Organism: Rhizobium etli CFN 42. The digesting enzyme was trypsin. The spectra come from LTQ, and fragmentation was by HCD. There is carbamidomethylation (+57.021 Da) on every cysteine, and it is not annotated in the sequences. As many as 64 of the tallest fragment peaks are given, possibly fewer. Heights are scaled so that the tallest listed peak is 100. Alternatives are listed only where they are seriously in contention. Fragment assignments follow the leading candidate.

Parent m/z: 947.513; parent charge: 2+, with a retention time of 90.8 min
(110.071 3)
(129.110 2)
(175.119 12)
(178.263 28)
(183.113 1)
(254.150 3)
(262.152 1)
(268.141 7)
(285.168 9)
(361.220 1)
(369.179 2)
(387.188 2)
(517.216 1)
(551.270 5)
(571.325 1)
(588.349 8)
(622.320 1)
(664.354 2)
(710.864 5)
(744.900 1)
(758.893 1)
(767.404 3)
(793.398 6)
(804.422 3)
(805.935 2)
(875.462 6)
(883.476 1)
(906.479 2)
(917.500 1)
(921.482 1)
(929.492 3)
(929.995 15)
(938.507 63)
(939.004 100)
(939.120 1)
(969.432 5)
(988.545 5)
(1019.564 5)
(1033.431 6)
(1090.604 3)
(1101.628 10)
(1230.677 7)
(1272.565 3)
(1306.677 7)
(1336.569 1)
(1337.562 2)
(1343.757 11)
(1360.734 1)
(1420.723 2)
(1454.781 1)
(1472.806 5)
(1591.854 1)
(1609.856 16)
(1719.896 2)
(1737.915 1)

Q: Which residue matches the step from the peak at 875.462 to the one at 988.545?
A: The gap comes to 113.083. The residue that fits is leucine or isoleucine (L/I), residue mass 113.084.

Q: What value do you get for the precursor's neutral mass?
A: Neutral mass = 2 × (m/z − 1.00728) = 1893.011 Da.

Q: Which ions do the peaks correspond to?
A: y1+ 175.119 | y2+ 262.152 | y3+ 361.220 | y5+ 588.349 | y7+ 804.422 | y8+ 875.462 | y9+ 988.545 | y10+ 1101.628 | y11+ 1230.677 | y12+ 1343.757 | y13+ 1472.806 | y14+ 1609.856 | y15++ 883.476 | b2+ 285.168 | b4+ 551.270 | b5+ 664.354 | b6+ 793.398 | b7+ 906.479 | b8+ 1019.564 | b9+ 1090.604 | b11+ 1306.677 | b12+ 1420.723 | b12++ 710.864 | b13++ 767.404 | b15+ 1719.896 | y5-NH3+ 571.325 | y13-H2O+ 1454.781 | y14-H2O+ 1591.854 | b2-NH3+ 268.141 | b13-NH3++ 758.893 | parent-H2O++ 938.507 | parent-NH3++ 939.004 | imm(H) 110.071

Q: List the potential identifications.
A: QRHEIELIASENIVSR [near certain]

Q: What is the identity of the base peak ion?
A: That's parent-NH3++ at m/z 939.004, in other words the whole peptide after loss of ammonia.

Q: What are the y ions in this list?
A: y1, y2, y3, y5, y7, y8, y9, y10, y11, y12, y13, y14 and y15.

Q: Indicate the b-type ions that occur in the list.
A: b2, b4, b5, b6, b7, b8, b9, b11, b12, b13 and b15.

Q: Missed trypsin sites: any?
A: 1, on the C-terminal side of R2.